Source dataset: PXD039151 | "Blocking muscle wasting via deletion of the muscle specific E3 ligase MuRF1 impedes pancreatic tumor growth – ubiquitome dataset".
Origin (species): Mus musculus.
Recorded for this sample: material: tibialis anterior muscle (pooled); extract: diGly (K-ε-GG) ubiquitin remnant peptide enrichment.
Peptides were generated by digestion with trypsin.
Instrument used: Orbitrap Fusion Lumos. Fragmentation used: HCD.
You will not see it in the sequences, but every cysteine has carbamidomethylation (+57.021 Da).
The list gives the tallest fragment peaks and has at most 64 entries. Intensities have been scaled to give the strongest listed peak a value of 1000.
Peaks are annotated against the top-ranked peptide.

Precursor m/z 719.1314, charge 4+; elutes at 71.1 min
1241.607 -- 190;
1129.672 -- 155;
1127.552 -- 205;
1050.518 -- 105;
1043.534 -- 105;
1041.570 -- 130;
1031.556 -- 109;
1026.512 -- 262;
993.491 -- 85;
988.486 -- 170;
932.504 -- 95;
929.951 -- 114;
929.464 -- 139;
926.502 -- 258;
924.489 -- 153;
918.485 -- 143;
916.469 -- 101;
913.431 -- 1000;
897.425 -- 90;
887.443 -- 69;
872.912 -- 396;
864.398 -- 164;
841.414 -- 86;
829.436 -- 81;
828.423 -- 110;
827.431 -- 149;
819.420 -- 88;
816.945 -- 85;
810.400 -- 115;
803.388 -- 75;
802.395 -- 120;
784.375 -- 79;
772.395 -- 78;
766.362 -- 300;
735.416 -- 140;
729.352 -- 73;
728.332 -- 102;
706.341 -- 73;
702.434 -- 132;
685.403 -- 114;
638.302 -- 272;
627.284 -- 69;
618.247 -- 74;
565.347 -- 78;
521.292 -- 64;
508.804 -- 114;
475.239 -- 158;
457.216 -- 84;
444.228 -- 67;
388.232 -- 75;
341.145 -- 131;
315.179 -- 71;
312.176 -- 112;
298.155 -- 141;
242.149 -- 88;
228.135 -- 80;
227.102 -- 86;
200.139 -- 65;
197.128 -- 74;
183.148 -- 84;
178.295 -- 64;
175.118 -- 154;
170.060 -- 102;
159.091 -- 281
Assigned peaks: 175.118 [y(1)]; 312.176 [y(2)]; 475.239 [y(3)]; 638.302 [y(4)]; 766.362 [y(5)]; 913.431 [y(6)]; 457.216 [y(6)++]; 1026.512 [y(7)]; 1127.552 [y(8)]; 1241.607 [y(9)]; 872.912 [y(13)++]; 993.491 [y(15)++]; 315.179 [b(2)]; 388.232 [b(6)++]; 508.804 [b(8)++]; 1129.672 [b(9)]; 565.347 [b(9)++]; 735.416 [b(12)++]; 816.945 [b(13)++]; 924.489 [b(15)++]; 864.398 [y(13)-NH3++]; 298.155 [b(2)-NH3]; 227.102 [internal-PE]; 242.149 [internal-LQ]; 341.145 [internal-PEN]; 618.247 [internal-PENYN]; 159.091 [imm(W)]
Proposed sequence: WKLPHLLQLPENYNTIFQYYHR
ID confidence: probable, 90%
Modified residues: none
Formula: C138H197N35O33
Explained intensity: 57%
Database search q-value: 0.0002
Source protein: E3 ubiquitin-protein ligase UBR3 (Ubr3, Q5U430)
Position in protein: 1743-1764
Protein's organism: Mus musculus
Neutral mass: 2872.496 Da